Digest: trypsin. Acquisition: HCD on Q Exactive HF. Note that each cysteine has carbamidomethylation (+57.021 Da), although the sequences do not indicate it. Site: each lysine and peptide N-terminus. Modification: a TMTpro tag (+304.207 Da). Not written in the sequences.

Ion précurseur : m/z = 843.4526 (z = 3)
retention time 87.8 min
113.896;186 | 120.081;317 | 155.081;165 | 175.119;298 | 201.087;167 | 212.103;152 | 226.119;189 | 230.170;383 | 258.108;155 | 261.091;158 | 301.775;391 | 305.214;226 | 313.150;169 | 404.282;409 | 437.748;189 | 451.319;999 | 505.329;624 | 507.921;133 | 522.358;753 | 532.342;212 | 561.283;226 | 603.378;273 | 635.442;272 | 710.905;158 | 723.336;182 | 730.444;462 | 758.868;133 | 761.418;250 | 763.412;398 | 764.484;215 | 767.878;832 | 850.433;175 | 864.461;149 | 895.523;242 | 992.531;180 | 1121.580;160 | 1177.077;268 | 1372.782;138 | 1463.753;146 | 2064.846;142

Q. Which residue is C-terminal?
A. Lysine [K].

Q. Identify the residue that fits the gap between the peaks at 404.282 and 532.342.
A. With a residue mass of 128.059, glutamine (Q) matches the gap of 128.060.

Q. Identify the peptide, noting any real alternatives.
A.
1. VQACTQEEVNAVMELAK (firm)

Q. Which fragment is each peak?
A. 451.32 -> y1 | 522.36 -> y2 | 635.44 -> y3 | 764.48 -> y4 | 895.52 -> y5 | 404.28 -> b1 | 532.34 -> b2 | 603.38 -> b3 | 763.41 -> b4 | 864.46 -> b5 | 505.33 -> y2-NH3 | 258.11 -> internal-QE | 261.09 -> internal-ME | 305.21 -> cleaved tag

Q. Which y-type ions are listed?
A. y1, y2, y3, y4 and y5.

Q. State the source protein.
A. NADP-dependent glyceraldehyde-3-phosphate dehydrogenase (ALDH11A3, Q1WIQ6), residues 47 to 63; the same sequence is also encoded elsewhere (other genes: 2).